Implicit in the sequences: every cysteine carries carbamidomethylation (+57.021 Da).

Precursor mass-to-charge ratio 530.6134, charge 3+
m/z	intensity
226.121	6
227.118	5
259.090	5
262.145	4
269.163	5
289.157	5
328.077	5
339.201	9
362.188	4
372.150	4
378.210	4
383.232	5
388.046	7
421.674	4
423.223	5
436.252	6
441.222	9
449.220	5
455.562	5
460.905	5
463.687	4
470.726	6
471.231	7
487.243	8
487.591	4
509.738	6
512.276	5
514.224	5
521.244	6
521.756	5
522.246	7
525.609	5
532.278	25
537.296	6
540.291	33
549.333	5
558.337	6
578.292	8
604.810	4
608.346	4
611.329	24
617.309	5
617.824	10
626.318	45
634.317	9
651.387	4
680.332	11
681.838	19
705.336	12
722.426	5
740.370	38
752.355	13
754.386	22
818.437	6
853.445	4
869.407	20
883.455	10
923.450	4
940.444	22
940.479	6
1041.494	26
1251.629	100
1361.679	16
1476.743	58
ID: LPQPLTAEEAVHER (prob. 0.99)
Modified residues: none
Mass error: -1.6 ppm
Protein: Glutamate synthase [NADPH] large chain (gltB, A0A0H3CDU5)
Protein positions: 1494-1507
Precursor neutral mass: 1588.818 Da
Residues the ladder does not order: P2-Q3, H12-R14
Annotated peaks:
* 441.222 = y3
* 540.291 = y4
* 611.329 = y5
* 740.370 = y6
* 869.407 = y7
* 940.444 = y8
* 470.726 = y8²⁺
* 1041.494 = y9
* 521.244 = y9²⁺
* 1251.629 = y11
* 626.318 = y11²⁺
* 1476.743 = y13
* 339.201 = b3
* 436.252 = b4
* 549.333 = b5
* 617.309 = y11-H2O²⁺
* 1361.679 = y12-H2O
* 681.838 = y12-NH3²⁺
* 259.090 = internal EE
* 471.231 = y8²⁺ M+1

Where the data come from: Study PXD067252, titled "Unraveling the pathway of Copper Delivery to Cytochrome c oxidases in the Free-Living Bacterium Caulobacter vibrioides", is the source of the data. Organism of origin: Caulobacter vibrioides NA1000. The sample: strain: NA1000; material: whole cells. The peptides come from proteins digested with trypsin. Instrument for these spectra: timsTOF Pro.